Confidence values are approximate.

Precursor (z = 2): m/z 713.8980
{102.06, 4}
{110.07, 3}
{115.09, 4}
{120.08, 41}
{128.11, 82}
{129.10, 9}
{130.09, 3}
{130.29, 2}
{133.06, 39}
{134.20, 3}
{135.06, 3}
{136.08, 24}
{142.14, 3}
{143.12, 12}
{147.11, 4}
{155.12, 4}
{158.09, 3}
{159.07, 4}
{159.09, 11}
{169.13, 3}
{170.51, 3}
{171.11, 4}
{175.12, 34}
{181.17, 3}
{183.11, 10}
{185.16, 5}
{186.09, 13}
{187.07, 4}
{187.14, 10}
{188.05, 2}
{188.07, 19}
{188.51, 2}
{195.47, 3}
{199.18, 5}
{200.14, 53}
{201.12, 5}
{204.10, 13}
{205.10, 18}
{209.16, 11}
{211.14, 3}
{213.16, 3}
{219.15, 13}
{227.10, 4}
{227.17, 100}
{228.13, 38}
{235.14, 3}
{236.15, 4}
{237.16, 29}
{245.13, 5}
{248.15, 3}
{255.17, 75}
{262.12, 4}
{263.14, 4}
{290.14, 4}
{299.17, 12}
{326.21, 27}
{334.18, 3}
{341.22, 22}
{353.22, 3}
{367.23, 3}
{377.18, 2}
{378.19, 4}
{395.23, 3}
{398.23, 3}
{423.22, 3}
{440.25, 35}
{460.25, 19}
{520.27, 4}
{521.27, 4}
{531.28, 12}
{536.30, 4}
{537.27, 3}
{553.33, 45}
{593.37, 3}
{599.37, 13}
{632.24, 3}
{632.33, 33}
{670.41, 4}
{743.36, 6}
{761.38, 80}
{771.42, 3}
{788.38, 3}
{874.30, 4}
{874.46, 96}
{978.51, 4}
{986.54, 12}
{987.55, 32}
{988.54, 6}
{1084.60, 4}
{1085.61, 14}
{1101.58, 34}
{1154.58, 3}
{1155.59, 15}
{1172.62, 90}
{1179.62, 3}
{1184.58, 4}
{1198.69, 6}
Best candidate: [Acetyl]-LVANLIETAGIDR
Confidence in the match: weak
Competing matches: none
Measured neutral mass: 1425.781 Da
Explained peaks: Imm-E at 102.06; a(1) at 128.11; int VA-CO at 143.12; y(1)-NH3 at 158.09; int VA at 171.11; y(1) at 175.12; int AN at 186.09; int NL-CO at 200.14; a(2) at 227.17; int NL at 228.13; b(2)-H2O at 237.16; b(2) at 255.17; y(2) at 290.14; int ANL at 299.17; b(3) at 326.21; int NLI at 341.22; b(4)-NH3 at 423.22; b(4) at 440.25; y(4) at 460.25; y(5) at 531.28; b(5)-NH3 at 536.30; b(5) at 553.33; y(6) at 632.33; y(7)-H2O at 743.36; y(7) at 761.38; y(8) at 874.46; y(9) at 987.55; y(10) at 1101.58; y(11)-NH3 at 1155.59; y(11) at 1172.62

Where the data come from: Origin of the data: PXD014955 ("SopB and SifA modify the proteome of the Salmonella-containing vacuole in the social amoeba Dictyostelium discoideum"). Species in the dataset: Dictyostelium discoideum and Salmonella enterica subsp. enterica serovar Typhimurium str. 14028S. Sample details: fraction: gel slice 7. Digestion of the proteins employed trypsin. The spectra come from Q Exactive, and fragmentation was by HCD.